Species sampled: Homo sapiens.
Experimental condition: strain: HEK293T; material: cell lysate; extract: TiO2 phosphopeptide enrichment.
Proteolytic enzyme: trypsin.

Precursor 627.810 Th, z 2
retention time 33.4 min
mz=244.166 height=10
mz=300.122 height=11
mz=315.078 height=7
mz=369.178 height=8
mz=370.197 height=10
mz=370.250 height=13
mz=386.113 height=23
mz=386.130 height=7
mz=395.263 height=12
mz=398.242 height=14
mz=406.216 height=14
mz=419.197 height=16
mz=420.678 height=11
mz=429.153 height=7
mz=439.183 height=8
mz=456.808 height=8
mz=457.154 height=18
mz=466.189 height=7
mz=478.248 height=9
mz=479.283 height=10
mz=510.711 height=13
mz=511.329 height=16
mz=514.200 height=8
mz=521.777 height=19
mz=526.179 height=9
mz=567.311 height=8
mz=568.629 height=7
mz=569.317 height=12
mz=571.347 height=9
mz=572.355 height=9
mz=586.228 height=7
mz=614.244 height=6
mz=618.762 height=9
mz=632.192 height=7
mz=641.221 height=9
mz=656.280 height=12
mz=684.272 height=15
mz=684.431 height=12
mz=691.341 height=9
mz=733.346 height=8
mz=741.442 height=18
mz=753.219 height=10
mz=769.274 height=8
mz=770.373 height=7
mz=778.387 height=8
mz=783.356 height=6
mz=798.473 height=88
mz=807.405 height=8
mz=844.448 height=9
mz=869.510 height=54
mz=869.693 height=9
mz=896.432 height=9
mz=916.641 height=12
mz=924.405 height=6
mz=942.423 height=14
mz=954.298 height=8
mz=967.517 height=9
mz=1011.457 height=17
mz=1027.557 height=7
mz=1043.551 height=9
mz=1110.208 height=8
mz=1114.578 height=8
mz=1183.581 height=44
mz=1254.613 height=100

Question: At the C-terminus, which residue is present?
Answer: K, lysine.

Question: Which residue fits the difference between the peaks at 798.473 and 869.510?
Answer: The residue mass of alanine (A) is 71.037, which matches the gap of 71.037.

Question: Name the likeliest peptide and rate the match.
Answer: {"AAY(ph)AGGLVLDPK": 0.99}

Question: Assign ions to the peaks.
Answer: 244.166 -> y2+ | 386.113 -> b3+ | 429.153 -> a4+ | 457.154 -> b4+ | 571.347 -> y5+ | 656.280 -> a7+ | 684.272 -> b7+ | 684.431 -> y6+ | 783.356 -> b8+ | 798.473 -> y8+ | 869.510 -> y9+ | 896.432 -> b9+ | 1011.457 -> b10+ | 1183.581 -> y11+ | 1254.613 -> precursor+